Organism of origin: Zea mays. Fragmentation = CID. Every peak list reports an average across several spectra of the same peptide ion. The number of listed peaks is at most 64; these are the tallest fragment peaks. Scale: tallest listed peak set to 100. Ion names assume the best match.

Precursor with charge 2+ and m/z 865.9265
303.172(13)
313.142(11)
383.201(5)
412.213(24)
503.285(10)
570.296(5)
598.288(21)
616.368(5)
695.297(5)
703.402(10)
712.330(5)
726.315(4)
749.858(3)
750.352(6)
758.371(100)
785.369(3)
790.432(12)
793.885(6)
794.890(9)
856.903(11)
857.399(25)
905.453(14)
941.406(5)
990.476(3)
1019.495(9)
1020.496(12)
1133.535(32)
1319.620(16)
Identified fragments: 303.17 = y3 | 383.20 = internal-PVW | 412.21 = b5 | 503.29 = y5 | 570.30 = a6 | 598.29 = b6 | 616.37 = y6 | 695.30 = b7-NH3 | 703.40 = y7 | 712.33 = b7 | 726.32 = internal-PVWNND | 749.86 = y14-NH3++ | 758.37 = y14++ | 785.37 = y15-NH3++ | 790.43 = y8 | 793.89 = y15++ | 856.90 = precursor-H2O++ | 857.40 = precursor-NH3++ | 905.45 = y9 | 1019.50 = y10 | 1020.50 = y10 M+1 | 1133.54 = y11 | 1319.62 = y12
Best candidate: SGAPVWNNDSSLTVGAR
Est. probability: 99%
Molecular formula: C73H115N23O26
Theoretical neutral mass: 1729.8384 Da
Cleavages seen: 11 of 16
Taxon: Zea mays
Stretches of unproven order: S1-G2, P4-V5, T13-V14, G15-R17